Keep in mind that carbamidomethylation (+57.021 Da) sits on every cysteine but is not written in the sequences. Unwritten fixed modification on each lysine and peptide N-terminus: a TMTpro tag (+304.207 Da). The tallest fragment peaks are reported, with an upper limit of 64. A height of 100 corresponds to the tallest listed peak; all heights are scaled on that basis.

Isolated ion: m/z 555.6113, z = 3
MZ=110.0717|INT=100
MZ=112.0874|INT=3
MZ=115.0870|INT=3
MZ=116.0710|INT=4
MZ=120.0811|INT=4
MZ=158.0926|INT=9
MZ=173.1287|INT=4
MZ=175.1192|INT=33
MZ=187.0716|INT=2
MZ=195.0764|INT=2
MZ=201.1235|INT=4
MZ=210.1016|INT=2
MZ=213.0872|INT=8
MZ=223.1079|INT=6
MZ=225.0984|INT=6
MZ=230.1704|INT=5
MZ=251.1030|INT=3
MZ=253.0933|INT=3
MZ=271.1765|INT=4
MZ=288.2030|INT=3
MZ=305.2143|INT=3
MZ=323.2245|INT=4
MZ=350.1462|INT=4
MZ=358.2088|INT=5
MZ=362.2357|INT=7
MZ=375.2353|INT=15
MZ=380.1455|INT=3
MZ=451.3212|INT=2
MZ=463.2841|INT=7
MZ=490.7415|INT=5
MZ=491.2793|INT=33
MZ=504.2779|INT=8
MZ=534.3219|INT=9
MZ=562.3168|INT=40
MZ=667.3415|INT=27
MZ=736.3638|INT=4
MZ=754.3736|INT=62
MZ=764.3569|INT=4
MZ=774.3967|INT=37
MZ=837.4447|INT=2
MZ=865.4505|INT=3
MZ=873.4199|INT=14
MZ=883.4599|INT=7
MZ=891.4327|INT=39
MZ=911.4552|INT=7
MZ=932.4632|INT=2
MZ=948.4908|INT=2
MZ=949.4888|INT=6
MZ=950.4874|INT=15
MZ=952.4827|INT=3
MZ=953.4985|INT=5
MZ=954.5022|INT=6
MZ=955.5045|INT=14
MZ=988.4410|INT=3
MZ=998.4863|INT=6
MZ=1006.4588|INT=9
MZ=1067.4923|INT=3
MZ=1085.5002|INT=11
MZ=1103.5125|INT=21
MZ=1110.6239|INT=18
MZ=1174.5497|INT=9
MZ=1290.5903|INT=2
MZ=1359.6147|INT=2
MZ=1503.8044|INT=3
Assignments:
110.0717 → immonium H
112.0874 → immonium R-NH3
158.0926 → y1-NH3
173.1287 → internal SL-CO
175.1192 → y1
201.1235 → internal SL
213.0872 → internal PD
223.1079 → internal SY-CO
225.0984 → internal HS
251.1030 → internal SY
253.0933 → internal DH
271.1765 → y2-NH3
288.2030 → y2
305.2143 → tag ion
350.1462 → internal PDH
358.2088 → y3-NH3
362.2357 → b1
375.2353 → y3
380.1455 → internal SYE
463.2841 → a2
490.7415 → b7-H2O(2+)
491.2793 → b2
504.2779 → y4
534.3219 → a3
562.3168 → b3
667.3415 → y5
736.3638 → y6-H2O
754.3736 → y6
774.3967 → b5
873.4199 → y7-H2O
883.4599 → a6
891.4327 → y7
911.4552 → b6
988.4410 → y8-H2O
998.4863 → b7
1006.4588 → y8
1085.5002 → y9-H2O
1103.5125 → y9
1174.5497 → y10
1290.5903 → b9
1359.6147 → b10-H2O
Rank 1: GEAPDHSYESLR
Match confidence: almost certain
Elemental formula: C65[13C]7H110N18[15N]2O25 | Theoretical neutral mass: 1663.8127 Da | Mass error: -0.3 ppm | Bond coverage: 11 of 11 | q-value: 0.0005 | Protein's organism: Homo sapiens | Residues the ladder does not order: none

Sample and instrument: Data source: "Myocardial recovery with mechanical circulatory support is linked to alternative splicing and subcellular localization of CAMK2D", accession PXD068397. Biological source: Homo sapiens. Cleaved with trypsin. The experiment used Q Exactive HF-X as its mass spectrometer. The software merged each recognised isotope cluster into one peak at charge 1.